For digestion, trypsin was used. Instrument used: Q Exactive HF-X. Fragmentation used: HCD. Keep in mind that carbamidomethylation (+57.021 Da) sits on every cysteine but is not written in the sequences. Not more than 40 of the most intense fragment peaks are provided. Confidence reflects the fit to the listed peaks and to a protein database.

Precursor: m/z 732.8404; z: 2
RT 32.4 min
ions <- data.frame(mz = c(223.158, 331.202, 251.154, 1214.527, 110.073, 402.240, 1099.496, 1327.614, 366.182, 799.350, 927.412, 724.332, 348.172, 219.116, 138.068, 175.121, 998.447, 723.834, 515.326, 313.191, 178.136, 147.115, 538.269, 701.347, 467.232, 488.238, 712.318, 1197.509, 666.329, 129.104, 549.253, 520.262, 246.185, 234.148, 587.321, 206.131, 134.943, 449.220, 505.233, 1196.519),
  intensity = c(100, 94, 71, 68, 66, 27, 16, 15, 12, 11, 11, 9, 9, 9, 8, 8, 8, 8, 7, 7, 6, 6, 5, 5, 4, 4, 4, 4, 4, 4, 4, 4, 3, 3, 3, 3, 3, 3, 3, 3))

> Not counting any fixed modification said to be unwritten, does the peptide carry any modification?
No, there is none to report.

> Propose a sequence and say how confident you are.
1. HIDTAQSYMNER - 99%

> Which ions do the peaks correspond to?
175.121 = y1, 549.253 = y4, 712.318 = y5, 799.350 = y6, 927.412 = y7, 998.447 = y8, 1099.496 = y9, 1214.527 = y10, 1327.614 = y11, 251.154 = b2, 366.182 = b3, 467.232 = b4, 538.269 = b5, 666.329 = b6, 1196.519 = y10-H2O, 1197.509 = y10-NH3, 348.172 = b3-H2O, 449.220 = b4-H2O, 520.262 = b5-H2O, 223.158 = a2, 723.834 = prec-H2O²⁺, 724.332 = prec-NH3²⁺, 110.073 = imm(H)

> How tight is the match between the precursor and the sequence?
Expected m/z 732.8304; deviation +13.6 ppm.

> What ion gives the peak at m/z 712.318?
m/z 712.318 is assigned as y5, that is, the last 5 residues (YMNER), charge 1+.

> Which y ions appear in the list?
y1, y4, y5, y6, y7, y8, y9, y10 and y11.